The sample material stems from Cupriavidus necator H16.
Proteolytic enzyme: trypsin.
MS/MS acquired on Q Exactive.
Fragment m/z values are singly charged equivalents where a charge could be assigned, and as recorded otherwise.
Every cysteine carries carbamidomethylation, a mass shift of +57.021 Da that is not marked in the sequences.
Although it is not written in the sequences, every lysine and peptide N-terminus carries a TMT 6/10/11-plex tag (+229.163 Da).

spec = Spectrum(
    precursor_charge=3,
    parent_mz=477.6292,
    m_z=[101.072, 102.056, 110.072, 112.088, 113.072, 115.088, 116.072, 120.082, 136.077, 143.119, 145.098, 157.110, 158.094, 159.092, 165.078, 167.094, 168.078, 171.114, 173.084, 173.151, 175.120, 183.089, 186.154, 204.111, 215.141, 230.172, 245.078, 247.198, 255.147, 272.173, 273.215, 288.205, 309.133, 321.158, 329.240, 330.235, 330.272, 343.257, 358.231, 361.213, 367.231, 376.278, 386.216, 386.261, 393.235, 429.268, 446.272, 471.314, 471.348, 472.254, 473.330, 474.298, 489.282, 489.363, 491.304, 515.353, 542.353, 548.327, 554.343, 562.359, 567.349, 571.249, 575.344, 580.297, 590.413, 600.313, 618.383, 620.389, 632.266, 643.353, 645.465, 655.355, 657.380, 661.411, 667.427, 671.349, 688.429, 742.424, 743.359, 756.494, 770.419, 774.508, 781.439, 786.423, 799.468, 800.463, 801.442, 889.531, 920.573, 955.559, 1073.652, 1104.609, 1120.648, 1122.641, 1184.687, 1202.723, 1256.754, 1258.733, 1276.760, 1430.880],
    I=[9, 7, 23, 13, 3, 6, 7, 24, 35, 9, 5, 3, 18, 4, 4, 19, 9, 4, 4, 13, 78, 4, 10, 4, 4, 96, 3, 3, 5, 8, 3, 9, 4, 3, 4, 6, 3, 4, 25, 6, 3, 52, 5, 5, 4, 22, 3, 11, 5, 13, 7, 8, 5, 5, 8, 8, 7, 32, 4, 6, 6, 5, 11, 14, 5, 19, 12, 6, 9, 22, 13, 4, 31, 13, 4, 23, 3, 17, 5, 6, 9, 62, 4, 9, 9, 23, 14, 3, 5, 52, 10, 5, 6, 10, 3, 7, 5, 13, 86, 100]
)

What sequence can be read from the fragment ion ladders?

Charge 3+ and m/z 477.6292 put the neutral mass of the precursor at 1429.866 Da.

y series, C-terminal residue first, counted from water plus a proton (19.018):
y1 175.120: +156.102 = R
y3 645.465: +470.345 = a mass that would fit K(+229.16) + L/I
y4 774.508: +129.043 = E
y5 889.531: +115.023 = D
y7 1073.652: +184.121 = a mass that would fit A + L/I
From the last y ion to the intact peptide (MH+): 357.22 = Q with the terminal +229.16

Stepping through the b ions from the N-terminus, beginning from a proton (1.007):
b1 358.231: +357.224 = Q with the terminal +229.16
b2 429.268: +71.037 = A
b3 542.353: +113.085 = L/I
b4 657.380: +115.027 = D
b5 786.423: +129.043 = E
b7 1256.754: +470.331 = a mass that would fit K(+229.16) + L/I
Taking water and the last b ion from MH+ leaves 156.11 = R

Partial sequence: QALDE<gap 470.331>R. L is written for L/I.

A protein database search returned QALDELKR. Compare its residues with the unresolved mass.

LK(+229.16) accounts for the 470.331 gap (calc. 470.342).
The peptide's calculated mass is 1429.866 Da.

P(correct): 0.99
Peak identities:
101.07 → imm(Q)
102.06 → imm(E)
112.09 → imm(R-17)
157.11 → y1-18
158.09 → y1-17
175.12 → y1
230.17 → cleaved tag
330.24 → a1
358.23 → b1
429.27 → b2
515.35 → y2-17
542.35 → b3
645.47 → y3
657.38 → b4
756.49 → y4-18
774.51 → y4
786.42 → b5
889.53 → y5
1073.65 → y7
1256.75 → b7
1430.88 → parent